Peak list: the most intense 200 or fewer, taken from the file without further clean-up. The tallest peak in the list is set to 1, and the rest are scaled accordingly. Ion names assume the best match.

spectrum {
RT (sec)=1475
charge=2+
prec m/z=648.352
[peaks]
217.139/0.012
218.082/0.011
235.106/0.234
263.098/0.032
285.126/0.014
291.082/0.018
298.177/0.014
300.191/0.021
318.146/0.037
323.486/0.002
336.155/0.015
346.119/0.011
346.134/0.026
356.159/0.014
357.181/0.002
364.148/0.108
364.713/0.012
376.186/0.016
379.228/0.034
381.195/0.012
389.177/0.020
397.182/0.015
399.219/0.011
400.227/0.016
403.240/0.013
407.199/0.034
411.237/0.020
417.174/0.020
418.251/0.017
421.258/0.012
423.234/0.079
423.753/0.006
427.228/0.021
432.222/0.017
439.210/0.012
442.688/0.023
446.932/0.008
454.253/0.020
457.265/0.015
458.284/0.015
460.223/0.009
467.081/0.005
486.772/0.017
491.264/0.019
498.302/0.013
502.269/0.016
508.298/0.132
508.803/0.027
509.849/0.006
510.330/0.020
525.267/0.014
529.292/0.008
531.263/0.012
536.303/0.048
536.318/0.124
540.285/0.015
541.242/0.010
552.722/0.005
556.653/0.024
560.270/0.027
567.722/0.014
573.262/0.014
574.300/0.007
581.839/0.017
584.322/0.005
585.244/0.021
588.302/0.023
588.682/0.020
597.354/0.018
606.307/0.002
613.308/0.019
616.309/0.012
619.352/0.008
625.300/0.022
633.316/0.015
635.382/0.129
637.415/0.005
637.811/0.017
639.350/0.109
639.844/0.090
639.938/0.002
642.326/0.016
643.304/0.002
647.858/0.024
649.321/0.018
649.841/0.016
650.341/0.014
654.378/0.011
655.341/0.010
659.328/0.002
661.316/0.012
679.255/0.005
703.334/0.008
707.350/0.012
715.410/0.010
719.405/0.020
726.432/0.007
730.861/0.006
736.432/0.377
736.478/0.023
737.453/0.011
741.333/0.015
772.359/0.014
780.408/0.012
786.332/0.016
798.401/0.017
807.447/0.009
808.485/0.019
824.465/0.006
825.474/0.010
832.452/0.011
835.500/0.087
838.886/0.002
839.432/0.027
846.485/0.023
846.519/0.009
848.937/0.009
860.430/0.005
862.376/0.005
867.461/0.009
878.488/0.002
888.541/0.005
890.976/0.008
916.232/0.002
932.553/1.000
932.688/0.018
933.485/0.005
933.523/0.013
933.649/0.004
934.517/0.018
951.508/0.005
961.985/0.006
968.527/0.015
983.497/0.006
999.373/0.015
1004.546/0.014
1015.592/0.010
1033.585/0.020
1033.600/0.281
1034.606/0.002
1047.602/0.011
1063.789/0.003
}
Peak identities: 423.23 y3, 536.32 y4, 635.38 y5, 736.43 y6, 835.50 y7, 418.25 y7²⁺, 932.55 y8, 1033.60 y9, 364.15 b3, 560.27 b5, 661.32 b6, 719.41 y6-NH3, 1015.59 y9-H2O, 508.30 y9-H2O²⁺, 643.30 b6-H2O, 235.11 a2, 336.16 a3, 639.35 precursor-H2O²⁺, 298.18 int. TPV, 300.19 int. VTV, 510.33 int. PVTVL, 508.80 y9-H2O²⁺ 13C, 1034.61 y9 13C
Match: DFTPVTVLFTR, probability 0.99
PTMs: none; Elemental formula: C61H94N14O17; Monoisotopic mass: 1294.6921 Da; Share of listed intensity explained: 63%; Precursor neutral mass: 1294.689 Da

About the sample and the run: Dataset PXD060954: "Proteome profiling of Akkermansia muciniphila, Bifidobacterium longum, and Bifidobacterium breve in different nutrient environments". The sample was taken from Akkermansia muciniphila ATCC BAA-835. Cell pellets lysed in 8 M urea, reduced, FASP alkylation and trypsin digestion, C18 ZipTip desalting; nanoElute C18 (25 cm Aurora) separation on a timsTOF Pro in positive DDA-PASEF mode; spectral counting (NSAF) quantification. Experimental condition: strain: ATCC BAA-835; treatment: monoculture; medium: BHI base medium; material: cell pellet; time: 24 h. The digest was prepared with trypsin. Tandem mass spectra were obtained on timsTOF Pro.